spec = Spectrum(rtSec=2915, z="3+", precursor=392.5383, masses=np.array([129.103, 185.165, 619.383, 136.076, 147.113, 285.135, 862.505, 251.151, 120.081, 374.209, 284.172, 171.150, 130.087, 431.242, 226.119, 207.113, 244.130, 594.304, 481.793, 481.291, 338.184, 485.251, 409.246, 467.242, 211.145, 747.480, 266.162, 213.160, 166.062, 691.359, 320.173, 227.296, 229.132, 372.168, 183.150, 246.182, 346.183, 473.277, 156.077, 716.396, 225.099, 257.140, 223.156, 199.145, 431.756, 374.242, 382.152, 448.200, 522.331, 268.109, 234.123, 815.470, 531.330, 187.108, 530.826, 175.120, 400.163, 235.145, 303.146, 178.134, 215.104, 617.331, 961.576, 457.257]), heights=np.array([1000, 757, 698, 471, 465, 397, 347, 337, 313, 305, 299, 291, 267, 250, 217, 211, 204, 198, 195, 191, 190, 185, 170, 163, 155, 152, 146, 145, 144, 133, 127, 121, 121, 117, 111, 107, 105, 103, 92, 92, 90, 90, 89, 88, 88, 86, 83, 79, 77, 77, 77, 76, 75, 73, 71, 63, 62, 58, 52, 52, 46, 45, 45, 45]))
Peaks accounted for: 129.103 (y(1)-H2O) | 136.076 (Y immonium) | 147.113 (y(1)) | 251.151 (b(2)) | 120.081 (F immonium) | 284.172 (y(2)) | 130.087 (y(1)-NH3) | 431.242 (y(3)) | 594.304 (y(4)) | 338.184 (b(3)) | 485.251 (b(4)) | 467.242 (b(4)-H2O) | 266.162 (y(2)-H2O) | 691.359 (y(5)) | 320.173 (b(3)-H2O) | 372.168 (HSF internal) | 346.183 (y(5) 2+) | 223.156 (a(2)) | 448.200 (YFH internal) | 234.123 (b(4)-H2O 2+) | 457.257 (a(4))
Best candidate: LHSFPYFHK
Reliability: secure
Modifications: none; Chemical formula: C59H78N14O12; Mass error: +0.6 ppm; Explained intensity: 43%; Cleavages seen: 7 of 8; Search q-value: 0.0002; Measured neutral mass: 1174.593 Da

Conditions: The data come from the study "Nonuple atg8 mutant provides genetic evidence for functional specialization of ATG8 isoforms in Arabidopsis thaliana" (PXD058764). The sample was taken from Arabidopsis thaliana. The sample: strain: Col-0; material: seedlings, 7-day-old; extract: streptavidin pull-down of biotinylated proteins, on-bead trypsin digest. Digested with trypsin. Acquired on Orbitrap Exploris 480 with HCD.